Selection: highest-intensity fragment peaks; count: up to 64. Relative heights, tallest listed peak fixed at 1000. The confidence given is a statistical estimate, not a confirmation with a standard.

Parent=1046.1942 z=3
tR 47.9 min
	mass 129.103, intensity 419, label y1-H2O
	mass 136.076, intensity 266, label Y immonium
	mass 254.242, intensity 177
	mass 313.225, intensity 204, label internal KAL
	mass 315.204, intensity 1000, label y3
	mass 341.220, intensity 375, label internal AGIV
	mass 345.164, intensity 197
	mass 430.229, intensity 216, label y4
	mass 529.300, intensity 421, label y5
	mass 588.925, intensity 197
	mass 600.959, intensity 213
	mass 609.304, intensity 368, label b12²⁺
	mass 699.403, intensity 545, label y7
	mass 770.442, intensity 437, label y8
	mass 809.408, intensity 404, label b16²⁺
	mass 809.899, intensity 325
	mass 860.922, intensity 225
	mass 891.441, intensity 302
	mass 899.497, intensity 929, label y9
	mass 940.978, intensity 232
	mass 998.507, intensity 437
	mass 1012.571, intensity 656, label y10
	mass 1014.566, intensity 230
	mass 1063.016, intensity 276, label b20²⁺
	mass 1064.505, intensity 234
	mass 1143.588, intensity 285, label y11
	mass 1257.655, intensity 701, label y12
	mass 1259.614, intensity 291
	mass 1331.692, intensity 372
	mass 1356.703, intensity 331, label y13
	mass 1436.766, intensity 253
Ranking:
1) VKALPDGM[Oxidation]GFNALTGEYVNMIEAGIVDPAK (prob. 0.90)
Modified residues: oxidation on M8 | Elemental formula: C139H222N34O44S2 | Calculated mass: 3135.5621 Da | Precursor mass error: -0.4 ppm | Intensity explained: 68% | Bond coverage: 12 of 29 | Precursor neutral mass: 3135.561 Da | Stretches of unproven order: V1-A12, L13-E16, G24-I25, P28-K30

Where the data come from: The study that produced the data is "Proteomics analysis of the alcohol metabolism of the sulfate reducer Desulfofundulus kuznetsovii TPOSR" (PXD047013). The sample originates from Desulfofundulus sp. TPOSR. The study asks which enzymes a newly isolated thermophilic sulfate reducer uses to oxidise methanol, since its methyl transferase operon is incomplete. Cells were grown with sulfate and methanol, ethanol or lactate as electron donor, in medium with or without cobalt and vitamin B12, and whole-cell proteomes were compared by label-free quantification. The sample: strain: TPOSR (DSM 110707); genome: GCF_011393055.1; material: cells; treatment: lactate (20 mM) as electron donor; time: mid-exponential phase. The digest was prepared with trypsin. How were the spectra acquired? On Orbitrap Exploris 480, using HCD.